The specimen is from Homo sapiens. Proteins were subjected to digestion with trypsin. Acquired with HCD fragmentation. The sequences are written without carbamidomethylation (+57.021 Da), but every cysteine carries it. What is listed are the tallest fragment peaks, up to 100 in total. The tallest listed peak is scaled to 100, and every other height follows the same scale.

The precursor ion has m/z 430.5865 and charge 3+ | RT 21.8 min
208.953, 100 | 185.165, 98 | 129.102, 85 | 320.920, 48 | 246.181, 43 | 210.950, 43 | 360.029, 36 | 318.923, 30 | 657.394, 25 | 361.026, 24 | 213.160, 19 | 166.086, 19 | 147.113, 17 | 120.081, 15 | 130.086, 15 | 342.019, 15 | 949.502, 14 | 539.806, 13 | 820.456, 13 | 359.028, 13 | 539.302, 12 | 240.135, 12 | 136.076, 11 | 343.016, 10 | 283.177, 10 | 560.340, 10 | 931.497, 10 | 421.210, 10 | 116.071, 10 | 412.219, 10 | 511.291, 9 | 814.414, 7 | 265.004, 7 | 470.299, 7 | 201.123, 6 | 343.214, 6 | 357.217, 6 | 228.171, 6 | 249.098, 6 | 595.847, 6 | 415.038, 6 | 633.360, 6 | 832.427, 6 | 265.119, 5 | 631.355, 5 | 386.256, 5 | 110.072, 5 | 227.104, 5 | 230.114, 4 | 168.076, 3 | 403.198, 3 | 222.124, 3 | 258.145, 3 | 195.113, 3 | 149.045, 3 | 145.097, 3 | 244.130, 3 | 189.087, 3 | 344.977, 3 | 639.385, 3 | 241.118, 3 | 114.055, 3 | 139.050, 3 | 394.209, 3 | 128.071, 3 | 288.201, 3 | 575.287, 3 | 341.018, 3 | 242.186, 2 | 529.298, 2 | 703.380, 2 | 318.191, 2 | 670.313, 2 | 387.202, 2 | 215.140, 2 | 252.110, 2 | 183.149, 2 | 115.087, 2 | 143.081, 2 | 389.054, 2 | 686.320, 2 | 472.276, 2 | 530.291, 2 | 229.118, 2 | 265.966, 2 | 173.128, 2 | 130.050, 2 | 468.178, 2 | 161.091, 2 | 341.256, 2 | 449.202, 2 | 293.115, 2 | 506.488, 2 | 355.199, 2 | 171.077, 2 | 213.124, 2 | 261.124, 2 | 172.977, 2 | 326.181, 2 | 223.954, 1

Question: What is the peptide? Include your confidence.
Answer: VIKEYPGKEVK
Assignment confidence: 99%

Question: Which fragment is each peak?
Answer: y1-H2O = 129.102, y1-NH3 = 130.086, immonium Y = 136.076, y1 = 147.113, a2 = 185.165, b2 = 213.160, y2-H2O = 228.171, y2 = 246.181, internal PGK = 283.177, b3 = 341.256, y3-H2O = 357.217, internal KEY-H2O = 403.198, internal PGKE = 412.219, internal KEY = 421.210, b4 = 470.299, internal PGKEV = 511.291, y9-H2O^2 = 530.291, y9^2 = 539.302, y9^2 13C = 539.806, y5 = 560.340, y10^2 = 595.847, b5 = 633.360, y6-H2O = 639.385, y6 = 657.394, y7 = 820.456, y8-H2O = 931.497, y8 = 949.502